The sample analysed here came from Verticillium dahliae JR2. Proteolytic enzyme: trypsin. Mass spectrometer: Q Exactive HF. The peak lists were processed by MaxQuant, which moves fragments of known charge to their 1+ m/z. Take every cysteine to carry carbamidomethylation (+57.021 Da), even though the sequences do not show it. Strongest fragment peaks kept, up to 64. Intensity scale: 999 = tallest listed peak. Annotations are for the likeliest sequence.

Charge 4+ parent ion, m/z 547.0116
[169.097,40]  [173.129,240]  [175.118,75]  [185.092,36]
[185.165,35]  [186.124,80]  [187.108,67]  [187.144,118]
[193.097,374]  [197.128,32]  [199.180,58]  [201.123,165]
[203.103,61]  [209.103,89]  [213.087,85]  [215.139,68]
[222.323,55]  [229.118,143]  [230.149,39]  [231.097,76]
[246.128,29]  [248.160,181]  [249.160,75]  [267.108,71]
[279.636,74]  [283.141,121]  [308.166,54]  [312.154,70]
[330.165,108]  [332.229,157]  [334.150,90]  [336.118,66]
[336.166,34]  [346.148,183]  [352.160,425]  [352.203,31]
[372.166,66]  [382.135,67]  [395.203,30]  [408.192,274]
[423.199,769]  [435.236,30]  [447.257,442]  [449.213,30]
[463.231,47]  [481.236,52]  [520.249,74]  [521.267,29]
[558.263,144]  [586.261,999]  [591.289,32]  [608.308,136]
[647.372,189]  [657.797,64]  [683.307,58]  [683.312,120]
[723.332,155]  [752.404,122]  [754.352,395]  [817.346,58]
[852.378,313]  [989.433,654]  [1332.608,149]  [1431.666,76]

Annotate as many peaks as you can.
int(PA) (169.097); int(SI-CO) (173.129); a2 (187.108); int(TI-CO) (187.144); int(TI-H2O) (197.128); int(SI) (201.123); int(ET-CO) (203.103); int(HA) (209.103); int(ET-H2O) (213.087); int(TI) (215.139); int(VE) (229.118); y2-H2O (230.149); int(ET) (231.097); y2 (248.160); int(HE) (267.108); int(VET-H2O) (312.154); int(VET) (330.165); b3-H2O (334.150); b3 (352.160); int(HAY) (372.166); int(HED) (382.135); a4 (395.203); y3 (408.192); b4 (423.199); a5 (558.263); b5 (586.261); y5 (608.308); y11-H2O++ (657.797); b6 (683.312); y6 (723.332); b7 (754.352); y7 (852.378); y8 (989.433); y11 (1332.608); y12 (1431.666)

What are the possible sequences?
{"DVHAYPAVETIHEDSICTK": "99%"}

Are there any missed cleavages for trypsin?
No.

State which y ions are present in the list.
y2, y3, y5, y6, y7, y8, y11 and y12.

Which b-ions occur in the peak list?
b3, b4, b5, b6 and b7.

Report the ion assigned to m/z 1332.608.
m/z 1332.608 is due to y11, that is, the last 11 residues (ETIHEDSICTK), charge 1+.